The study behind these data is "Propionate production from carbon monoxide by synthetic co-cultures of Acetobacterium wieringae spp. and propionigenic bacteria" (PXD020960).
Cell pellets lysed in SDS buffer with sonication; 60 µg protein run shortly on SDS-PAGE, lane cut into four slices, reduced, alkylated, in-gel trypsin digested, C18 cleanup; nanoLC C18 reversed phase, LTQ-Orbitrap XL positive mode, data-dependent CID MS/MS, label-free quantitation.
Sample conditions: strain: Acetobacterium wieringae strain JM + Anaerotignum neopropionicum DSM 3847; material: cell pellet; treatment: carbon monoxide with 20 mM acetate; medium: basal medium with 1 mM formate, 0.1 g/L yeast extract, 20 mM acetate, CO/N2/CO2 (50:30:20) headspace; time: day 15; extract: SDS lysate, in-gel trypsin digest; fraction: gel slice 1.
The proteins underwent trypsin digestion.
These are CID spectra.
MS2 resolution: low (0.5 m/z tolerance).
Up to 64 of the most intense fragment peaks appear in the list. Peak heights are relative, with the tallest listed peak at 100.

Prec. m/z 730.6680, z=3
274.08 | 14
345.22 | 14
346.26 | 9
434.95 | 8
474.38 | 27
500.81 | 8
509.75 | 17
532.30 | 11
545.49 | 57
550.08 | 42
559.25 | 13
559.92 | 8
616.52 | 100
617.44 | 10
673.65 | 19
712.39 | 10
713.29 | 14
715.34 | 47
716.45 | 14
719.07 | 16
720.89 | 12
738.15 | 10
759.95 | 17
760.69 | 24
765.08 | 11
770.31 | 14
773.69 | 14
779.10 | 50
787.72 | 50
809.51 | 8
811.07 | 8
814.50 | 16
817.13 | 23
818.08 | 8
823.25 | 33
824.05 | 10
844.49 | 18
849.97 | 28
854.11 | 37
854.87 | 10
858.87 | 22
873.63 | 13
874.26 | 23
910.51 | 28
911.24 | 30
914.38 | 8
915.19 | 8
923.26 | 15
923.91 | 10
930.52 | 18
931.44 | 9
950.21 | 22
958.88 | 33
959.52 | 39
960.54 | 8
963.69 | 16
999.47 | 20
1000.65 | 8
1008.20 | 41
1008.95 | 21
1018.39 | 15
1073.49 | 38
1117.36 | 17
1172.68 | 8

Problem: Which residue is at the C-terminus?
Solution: Arginine, R.

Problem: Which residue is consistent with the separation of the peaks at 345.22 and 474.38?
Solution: A residue mass of 129.04, that of glutamate (E), matches the observed gap of 129.16.

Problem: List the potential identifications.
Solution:
* AAGHDATC[Carbamidomethyl]SFVNDEVAAEAVR (almost certain)

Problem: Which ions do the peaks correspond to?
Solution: 616.52 y6 or b12^2+, 545.49 y5, 779.10 b15-18^2+, 787.72 b15^2+, 715.34 y7, 1008.20 b20^2+, 959.52 y9, 1073.49 y10, 958.88 b19^2+, 823.25 b16^2+, 849.97 b17-18^2+, 474.38 y4, 858.87 b17^2+, 844.49 y8, 509.75 b10^2+, 1117.36 b11, 814.50 b16-18^2+, 1018.39 b10, 345.22 y3, 274.08 y2, 716.45 y7 isotope, 559.25 b11^2+, 500.81 b10-18^2+, 1172.68 y11, 960.54 y9 isotope

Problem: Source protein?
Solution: D-lactate dehydrogenase (ldhA, A0A136WBX3, Anaerotignum neopropionicum), residues 42 to 62.